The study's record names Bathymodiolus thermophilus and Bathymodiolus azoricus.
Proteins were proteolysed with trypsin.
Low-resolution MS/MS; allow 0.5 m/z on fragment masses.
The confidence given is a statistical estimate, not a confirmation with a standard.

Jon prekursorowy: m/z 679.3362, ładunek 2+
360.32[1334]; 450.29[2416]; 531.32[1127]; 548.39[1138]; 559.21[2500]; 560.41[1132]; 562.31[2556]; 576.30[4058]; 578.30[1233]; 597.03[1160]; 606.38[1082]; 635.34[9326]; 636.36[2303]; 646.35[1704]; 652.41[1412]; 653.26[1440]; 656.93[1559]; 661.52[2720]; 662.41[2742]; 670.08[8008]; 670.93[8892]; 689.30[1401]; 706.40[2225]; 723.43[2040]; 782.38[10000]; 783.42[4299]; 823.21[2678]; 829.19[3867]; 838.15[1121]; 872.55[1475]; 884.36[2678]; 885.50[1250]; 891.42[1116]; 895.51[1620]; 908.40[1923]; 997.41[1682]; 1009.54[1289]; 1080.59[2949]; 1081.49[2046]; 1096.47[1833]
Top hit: AYNNLFGQFQR
Estimated confidence: 99%
Modified residues: none | Monoisotopic mass: 1356.6575 Da | Explained intensity: 53% | Bond coverage: 7 of 10 | Precursor neutral mass: 1356.658 Da
Fragment assignments:
450.29 y3
578.30 y4
635.34 y5
782.38 y6
895.51 y7
1009.54 y8
562.31 y9(2+)
576.30 b5
723.43 b6
908.40 b8
559.21 b5-17
706.40 b6-17
891.42 b8-17
670.08 parent-18(2+)
636.36 y5 M+1
783.42 y6 M+1